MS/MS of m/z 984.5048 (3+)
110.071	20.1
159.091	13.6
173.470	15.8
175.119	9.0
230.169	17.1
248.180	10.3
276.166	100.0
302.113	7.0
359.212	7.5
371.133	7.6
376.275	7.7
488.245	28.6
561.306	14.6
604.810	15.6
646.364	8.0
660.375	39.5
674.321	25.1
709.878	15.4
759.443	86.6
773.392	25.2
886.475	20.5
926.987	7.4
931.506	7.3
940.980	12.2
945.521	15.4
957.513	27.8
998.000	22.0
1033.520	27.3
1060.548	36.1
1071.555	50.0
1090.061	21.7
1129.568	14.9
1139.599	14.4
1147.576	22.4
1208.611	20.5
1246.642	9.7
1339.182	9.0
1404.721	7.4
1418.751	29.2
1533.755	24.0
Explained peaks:
175.119: y1+ +R
276.166: y2+ +T
488.245: y4+ +PD
674.321: y5+ +W
773.392: y6+ +V
886.475: y7+ +I
957.513: y8+ +A
1071.555: y9+ +N
1208.611: y10+ +H
604.810: y10++
1418.751: y12+ +PL
709.878: y12++
359.212: b1+ +[+229.1629]-E
561.306: b3+ +TT
660.375: b4+ +V
759.443: b5+ +V
945.521: b6+ +W
1060.548: b7+ +D
1147.576: b8+ +S
1246.642: b9+ +V
1404.721: b11+ +TG
1533.755: b12+ +E
940.980: b15++ +PLH
998.000: b16++ +N
1033.520: b17++ +A
1090.061: b18++ +I
1139.599: b19++ +V
1129.568: b8-H2O+
302.113: internal WD
646.364: internal PLHNAI
110.071: H immonium
159.091: W immonium
230.169: whole tag
Best hit: [+229.1629]-ETTVVWDSVTGEPLHNAIVWPDTR
How sure: very high
Other possibilities: none close
PTMs: a TMT 6/10/11-plex tag on the N-terminus
Theoretical neutral mass: 2950.5028 Da
Precursor mass error: -3.5 ppm
Cleavages seen: 19 of 23
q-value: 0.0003
Observed mass: 2950.493 Da
Order taken from the database: T10-G11, P13-L14, P21-D22

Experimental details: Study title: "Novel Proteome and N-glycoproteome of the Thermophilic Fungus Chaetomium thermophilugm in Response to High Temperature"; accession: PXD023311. The sample under study is from Thermochaetoides thermophila. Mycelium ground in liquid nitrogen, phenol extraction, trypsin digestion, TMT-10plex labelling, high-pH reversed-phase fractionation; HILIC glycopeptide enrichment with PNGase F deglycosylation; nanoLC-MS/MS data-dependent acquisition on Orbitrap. Sample conditions: strain: CGMCC 3.17990; material: mycelium; medium: CCM medium; time: 3 days growth; temperature: 30, 50 and 55 °C mixed in one TMT set; fraction: 17. Peptides were produced with trypsin as the protease. Acquisition: HCD on Q Exactive Plus.